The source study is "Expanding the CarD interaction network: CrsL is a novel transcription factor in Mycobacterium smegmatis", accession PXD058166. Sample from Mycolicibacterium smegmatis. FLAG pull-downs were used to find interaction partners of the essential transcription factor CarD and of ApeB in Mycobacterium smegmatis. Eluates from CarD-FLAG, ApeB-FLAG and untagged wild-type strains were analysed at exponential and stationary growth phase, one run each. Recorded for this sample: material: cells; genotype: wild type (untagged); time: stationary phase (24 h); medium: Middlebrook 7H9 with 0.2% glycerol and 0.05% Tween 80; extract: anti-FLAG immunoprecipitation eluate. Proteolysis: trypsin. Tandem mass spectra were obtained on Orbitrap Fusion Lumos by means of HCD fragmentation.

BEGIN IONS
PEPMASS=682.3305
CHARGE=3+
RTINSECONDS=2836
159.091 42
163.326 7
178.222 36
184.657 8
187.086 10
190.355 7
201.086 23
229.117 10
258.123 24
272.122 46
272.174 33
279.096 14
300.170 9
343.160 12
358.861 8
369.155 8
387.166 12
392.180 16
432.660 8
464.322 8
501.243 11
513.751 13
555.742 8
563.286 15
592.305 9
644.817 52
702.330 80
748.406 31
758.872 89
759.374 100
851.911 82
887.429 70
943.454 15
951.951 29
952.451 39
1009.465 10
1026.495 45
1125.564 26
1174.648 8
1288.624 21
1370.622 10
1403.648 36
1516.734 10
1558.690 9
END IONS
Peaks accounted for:
159.091,immonium W
201.086,int AE
229.117,int ID
258.123,int AW
272.122,b3
272.174,int WI-CO
279.096,int DY
300.170,int WI
343.160,b4
369.155,int EAW-H2O
387.166,int EAW
392.180,int IDY
513.751,y8++
563.286,y9++
592.305,y5
644.817,y10++
702.330,y11++
748.406,y6
758.872,y12++
759.374,y12++ iso1
851.911,y13++
887.429,y14++
951.951,y15++
952.451,y15++ iso1
1009.465,y8-NH3
1026.495,y8
1125.564,y9
1288.624,y10
1403.648,y11
1516.734,y12
Proposed peptides:
- AAEAWIDYVYDRPNYAK (prob. 99%)
Elemental formula: C95H133N23O28
Calculated mass: 2043.9690 Da
Share of listed intensity explained: 87%
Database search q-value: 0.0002
Protein match: ABC transporter solute-binding protein (MSMEI_3196, I7GAV7)
Protein positions: 316-332
Species: Mycolicibacterium smegmatis
Order not shown by the fragments: Y10-D11, P13-K17